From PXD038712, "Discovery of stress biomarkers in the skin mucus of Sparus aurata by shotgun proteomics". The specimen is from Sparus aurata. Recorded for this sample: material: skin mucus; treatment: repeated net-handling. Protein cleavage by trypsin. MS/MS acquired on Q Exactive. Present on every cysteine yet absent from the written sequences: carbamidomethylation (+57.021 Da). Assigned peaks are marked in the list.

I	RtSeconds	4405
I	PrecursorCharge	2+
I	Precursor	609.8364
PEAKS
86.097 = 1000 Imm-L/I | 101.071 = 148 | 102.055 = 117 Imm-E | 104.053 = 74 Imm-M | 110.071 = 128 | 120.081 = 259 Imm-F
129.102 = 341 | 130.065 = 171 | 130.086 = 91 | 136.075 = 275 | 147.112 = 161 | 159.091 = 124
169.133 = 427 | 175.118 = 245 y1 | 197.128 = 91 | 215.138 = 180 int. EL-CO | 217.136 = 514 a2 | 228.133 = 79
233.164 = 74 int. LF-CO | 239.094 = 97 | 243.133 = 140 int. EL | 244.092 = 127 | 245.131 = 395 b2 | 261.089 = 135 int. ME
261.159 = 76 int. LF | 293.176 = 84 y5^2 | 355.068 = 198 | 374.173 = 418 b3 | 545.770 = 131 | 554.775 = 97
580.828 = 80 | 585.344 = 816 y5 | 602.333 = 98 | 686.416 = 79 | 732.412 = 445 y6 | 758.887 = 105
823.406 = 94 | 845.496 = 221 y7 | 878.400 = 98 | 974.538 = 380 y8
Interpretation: LMELFPANKR (0.99)
Modifications: none
Molecular formula: C55H91N15O14S
Precursor mass error: -0.7 ppm
Order not fixed by the main ion series: L1-M2, P6-K9